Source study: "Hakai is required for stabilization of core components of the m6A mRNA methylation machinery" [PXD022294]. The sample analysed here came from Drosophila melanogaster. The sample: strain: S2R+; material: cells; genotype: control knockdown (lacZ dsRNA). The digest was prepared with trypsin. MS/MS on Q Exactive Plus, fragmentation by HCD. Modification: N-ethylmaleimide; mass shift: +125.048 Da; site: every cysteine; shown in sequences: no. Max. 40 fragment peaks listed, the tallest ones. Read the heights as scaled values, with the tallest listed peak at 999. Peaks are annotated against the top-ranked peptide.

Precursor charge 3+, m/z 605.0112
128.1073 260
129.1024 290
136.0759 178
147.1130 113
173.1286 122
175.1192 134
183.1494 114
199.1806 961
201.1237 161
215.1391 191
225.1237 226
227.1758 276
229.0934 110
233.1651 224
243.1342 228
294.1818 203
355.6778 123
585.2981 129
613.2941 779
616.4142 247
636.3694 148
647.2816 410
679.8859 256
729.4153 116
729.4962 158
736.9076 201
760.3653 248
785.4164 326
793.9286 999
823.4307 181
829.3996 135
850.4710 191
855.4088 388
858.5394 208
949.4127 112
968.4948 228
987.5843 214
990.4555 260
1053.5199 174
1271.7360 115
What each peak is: [(147.1130, "y1 +K"), (616.4142, "y5"), (729.4962, "y6 +L"), (858.5394, "y7 +E"), (987.5843, "y8 +E"), (1271.7360, "y11 +GNL"), (636.3694, "y11(2+)"), (679.8859, "y12(2+) +S"), (736.9076, "y13(2+) +N"), (793.9286, "y14(2+) +N"), (850.4710, "y15(2+) +I"), (227.1758, "b2 +II"), (129.1024, "y1-H2O"), (785.4164, "y14-NH3(2+)"), (199.1806, "a2"), (173.1286, "int LS-CO"), (201.1237, "int LS"), (215.1391, "int LE-CO"), (225.1237, "int LE-H2O"), (229.0934, "int NN"), (243.1342, "int LE")]
Assignment: IINNSGNLEELSLIRK
P(correct): 0.99
Other possibilities: n/a
Molecular formula: C78H137N23O26
Calculated monoisotopic mass: 1812.0105 Da
Precursor mass error: +0.7 ppm
Matched intensity: 57%
Bonds covered: 10 of 15
Protein match: AT01932p (snz, Q8T4E8)
Protein's organism: Drosophila melanogaster
Observed mass: 1812.012 Da
Stretches of unproven order: G6-L8, S12-R15